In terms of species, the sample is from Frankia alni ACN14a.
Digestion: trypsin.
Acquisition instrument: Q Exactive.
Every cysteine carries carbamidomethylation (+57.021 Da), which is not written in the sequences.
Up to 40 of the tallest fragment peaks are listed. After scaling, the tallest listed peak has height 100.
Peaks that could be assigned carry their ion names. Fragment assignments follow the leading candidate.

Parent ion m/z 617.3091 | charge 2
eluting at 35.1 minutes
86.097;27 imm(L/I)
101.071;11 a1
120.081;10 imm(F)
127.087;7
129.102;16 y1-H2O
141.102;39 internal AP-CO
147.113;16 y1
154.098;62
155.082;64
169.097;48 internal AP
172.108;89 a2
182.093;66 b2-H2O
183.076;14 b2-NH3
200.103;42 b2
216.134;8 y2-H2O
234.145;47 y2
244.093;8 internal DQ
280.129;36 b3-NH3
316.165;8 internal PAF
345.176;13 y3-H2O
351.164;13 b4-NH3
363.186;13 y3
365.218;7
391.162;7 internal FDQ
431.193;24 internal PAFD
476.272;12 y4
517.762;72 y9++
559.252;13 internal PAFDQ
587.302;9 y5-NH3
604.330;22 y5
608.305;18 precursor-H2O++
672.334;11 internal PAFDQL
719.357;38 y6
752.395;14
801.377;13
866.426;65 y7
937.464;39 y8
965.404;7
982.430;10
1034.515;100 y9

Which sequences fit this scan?
QAPAFDQLESK
Confidence: firm

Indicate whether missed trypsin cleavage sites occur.
No, none.

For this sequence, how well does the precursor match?
A theoretical m/z of 617.3091 puts the error at -0.1 ppm.

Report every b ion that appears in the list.
b2.